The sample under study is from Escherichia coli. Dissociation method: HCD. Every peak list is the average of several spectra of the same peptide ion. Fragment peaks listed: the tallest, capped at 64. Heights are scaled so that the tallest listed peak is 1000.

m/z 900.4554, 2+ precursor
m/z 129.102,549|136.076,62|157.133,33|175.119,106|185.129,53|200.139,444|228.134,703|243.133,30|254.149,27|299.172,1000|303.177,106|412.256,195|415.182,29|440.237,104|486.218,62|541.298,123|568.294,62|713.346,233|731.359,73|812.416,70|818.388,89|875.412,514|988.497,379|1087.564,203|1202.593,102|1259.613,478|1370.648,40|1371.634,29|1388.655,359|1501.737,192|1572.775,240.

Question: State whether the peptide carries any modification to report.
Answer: Yes, the following: carbamidomethylation on the N-terminus.

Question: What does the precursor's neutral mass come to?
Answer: 1798.896 Da, from (m/z − 1.00728) × 2.

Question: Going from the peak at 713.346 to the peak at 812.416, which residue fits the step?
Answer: Spacing 99.070 -> valine (V), residue mass 99.068.

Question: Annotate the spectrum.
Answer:
m/z 129.102: a1
m/z 136.076: immonium Y
m/z 157.133: int(AL-CO)
m/z 175.119: y1
m/z 185.129: int(AL)
m/z 200.139: a2
m/z 228.134: b2
m/z 243.133: int(LE)
m/z 299.172: b3
m/z 303.177: y3
m/z 412.256: b4
m/z 415.182: int(LEGD)
m/z 440.237: y4
m/z 541.298: b5
m/z 568.294: y5
m/z 713.346: b7
m/z 731.359: y6
m/z 812.416: b8
m/z 818.388: y7
m/z 875.412: y8
m/z 988.497: y9
m/z 1087.564: y10
m/z 1202.593: y11
m/z 1259.613: y12
m/z 1370.648: y13-H2O
m/z 1371.634: y13-NH3
m/z 1388.655: y13
m/z 1501.737: y14
m/z 1572.775: y15

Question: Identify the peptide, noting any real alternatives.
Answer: (cam)-VAALEGDVLGSYQHGAR
Conf.: 99%
Not ruled out: none close

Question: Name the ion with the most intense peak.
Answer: Ion b3 is the peak at m/z 299.172: the first 3 residues (VAA), charge 1+.

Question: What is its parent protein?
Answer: Elongation factor Ts (tsf, P0A6P1), residues 135 to 151.